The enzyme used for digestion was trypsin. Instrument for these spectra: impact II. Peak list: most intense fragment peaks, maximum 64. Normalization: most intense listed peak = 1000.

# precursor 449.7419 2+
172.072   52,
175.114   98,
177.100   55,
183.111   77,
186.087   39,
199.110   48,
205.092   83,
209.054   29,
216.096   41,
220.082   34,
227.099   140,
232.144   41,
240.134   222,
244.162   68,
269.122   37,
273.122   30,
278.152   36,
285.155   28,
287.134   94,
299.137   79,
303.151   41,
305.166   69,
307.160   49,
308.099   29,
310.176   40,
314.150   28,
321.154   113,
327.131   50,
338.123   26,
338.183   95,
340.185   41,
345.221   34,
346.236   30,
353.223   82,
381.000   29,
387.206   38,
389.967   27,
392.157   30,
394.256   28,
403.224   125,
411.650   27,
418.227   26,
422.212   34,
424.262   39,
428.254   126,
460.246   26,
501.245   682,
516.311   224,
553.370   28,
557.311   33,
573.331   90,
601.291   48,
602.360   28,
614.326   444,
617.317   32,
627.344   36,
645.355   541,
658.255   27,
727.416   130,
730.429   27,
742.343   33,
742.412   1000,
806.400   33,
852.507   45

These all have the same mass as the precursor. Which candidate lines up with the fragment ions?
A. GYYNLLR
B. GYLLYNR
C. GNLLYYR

Select C (GNLLYYR).

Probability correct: 0.90
Peak annotations: 338.183: y2, 501.245: y3, 614.326: y4, 727.416: y5, 172.072: b2, 285.155: b3, 321.154: y2-17